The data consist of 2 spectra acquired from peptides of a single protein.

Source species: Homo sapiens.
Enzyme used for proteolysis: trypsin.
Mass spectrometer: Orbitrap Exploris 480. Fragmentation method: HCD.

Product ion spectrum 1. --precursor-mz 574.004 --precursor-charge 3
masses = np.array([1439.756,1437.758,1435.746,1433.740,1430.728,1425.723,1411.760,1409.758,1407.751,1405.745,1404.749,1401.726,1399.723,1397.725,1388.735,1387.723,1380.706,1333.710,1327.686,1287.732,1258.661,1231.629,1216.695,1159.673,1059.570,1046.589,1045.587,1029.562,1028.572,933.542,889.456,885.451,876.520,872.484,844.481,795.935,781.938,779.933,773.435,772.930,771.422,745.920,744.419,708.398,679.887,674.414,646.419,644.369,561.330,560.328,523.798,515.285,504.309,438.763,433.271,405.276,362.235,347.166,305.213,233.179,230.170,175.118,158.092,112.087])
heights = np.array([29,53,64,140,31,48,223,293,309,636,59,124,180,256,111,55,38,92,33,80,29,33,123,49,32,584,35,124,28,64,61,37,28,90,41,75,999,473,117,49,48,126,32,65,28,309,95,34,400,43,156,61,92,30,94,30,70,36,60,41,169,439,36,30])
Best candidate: (tmtpro)-GAAGLP(ox)GPK(tmtpro)GDR
How sure: 90%
Matched peaks: {"imm. R-NH3": 112.087, "y1-NH3": 158.092, "y1": 175.118, "tag ion": 305.213, "y3": 347.166, "b1": 362.235, "a2": 405.276, "b2": 433.271, "y5(2+)": 438.763, "b3": 504.309, "y7-NH3(2+)": 515.285, "y7(2+)": 523.798, "b4": 561.330, "y10(2+)": 644.369, "a5": 646.419, "b5": 674.414, "y11(2+)": 679.887, "b7": 844.481, "y5": 876.520, "y6": 933.542, "y7-H2O": 1028.572, "y7-NH3": 1029.562, "y7": 1046.589, "y8": 1159.673, "y9": 1216.695, "y10": 1287.732}

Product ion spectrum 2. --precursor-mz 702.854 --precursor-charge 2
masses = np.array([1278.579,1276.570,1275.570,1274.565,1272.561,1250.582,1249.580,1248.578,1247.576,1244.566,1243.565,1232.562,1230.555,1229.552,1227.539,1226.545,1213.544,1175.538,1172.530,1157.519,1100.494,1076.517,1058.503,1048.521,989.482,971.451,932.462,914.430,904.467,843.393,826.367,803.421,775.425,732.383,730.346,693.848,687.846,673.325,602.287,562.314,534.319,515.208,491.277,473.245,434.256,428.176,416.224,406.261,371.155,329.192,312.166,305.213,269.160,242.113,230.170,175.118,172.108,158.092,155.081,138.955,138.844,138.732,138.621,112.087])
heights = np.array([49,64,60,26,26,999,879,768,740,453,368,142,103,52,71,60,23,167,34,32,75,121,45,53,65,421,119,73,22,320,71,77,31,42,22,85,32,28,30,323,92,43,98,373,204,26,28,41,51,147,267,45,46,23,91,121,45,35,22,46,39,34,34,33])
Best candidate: (tmtpro)-EGAP(ox)GAEGSPGR
How sure: 90%
Matched peaks: {"imm. R-NH3": 112.087, "y1-NH3": 158.092, "y1": 175.118, "internal GAP(ox)": 242.113, "tag ion": 305.213, "y3-NH3": 312.166, "y3": 329.192, "internal P(ox)GAE": 371.155, "a1": 406.261, "y4": 416.224, "internal P(ox)GAEG": 428.176, "b1": 434.256, "y5": 473.245, "b2": 491.277, "internal P(ox)GAEGS": 515.208, "a3": 534.319, "b3": 562.314, "y6": 602.287, "y7": 673.325, "p-H2O(2+)": 693.848, "y8": 730.346, "b5": 732.383, "a6": 775.425, "b6": 803.421, "y9-NH3": 826.367, "y9": 843.393, "a7": 904.467, "y10": 914.430, "b7": 932.462, "y11": 971.451, "b8": 989.482, "a9": 1048.521, "b9-H2O": 1058.503, "b9": 1076.517}

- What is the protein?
  Collagen alpha-1(I) chain (COL1A1, P02452).

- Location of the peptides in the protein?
  GAAGLPGPKGDR (734-745), EGAPGAEGSPGR (1015-1026).

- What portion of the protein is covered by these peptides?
  Covered: 24 of 1464 residues = 2%.